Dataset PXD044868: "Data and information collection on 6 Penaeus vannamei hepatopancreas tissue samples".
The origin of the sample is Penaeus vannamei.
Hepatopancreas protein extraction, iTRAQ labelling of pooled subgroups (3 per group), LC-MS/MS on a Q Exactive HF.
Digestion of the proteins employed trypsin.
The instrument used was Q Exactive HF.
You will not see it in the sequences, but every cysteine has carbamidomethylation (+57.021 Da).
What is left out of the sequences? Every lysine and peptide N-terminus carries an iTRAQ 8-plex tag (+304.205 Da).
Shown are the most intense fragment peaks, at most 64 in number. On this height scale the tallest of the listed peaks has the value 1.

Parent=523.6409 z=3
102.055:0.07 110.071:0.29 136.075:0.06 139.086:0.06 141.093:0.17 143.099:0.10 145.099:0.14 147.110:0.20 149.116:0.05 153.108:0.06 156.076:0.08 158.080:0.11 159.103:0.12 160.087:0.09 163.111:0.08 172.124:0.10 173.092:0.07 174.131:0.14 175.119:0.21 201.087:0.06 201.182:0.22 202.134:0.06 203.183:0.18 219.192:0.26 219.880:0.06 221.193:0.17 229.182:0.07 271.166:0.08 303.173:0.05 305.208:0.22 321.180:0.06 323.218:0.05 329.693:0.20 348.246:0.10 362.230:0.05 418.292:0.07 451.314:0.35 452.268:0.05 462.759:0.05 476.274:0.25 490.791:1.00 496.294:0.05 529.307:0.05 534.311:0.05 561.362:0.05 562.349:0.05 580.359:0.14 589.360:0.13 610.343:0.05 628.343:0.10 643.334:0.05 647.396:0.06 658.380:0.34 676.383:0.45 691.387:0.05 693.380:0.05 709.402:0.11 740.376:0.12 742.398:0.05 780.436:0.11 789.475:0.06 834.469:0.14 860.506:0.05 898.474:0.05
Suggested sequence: GNLSIAEEK, 99%
Modified residues: only the fixed ones
Theoretical neutral mass: 1567.9031 Da
Backbone bonds with an ion: 8 of 8
Species: Penaeus vannamei
Observed mass: 1567.901 Da
Stretches of unproven order: none
Annotated peaks:
mz,ion
451.314,y1
580.359,y2
709.402,y3
780.436,y4
362.230,b1
476.274,b2
589.360,b3
676.383,b4
789.475,b5
860.506,b6
562.349,y2-18
691.387,y3-18
658.380,b4-18
561.362,a3
102.055,immonium E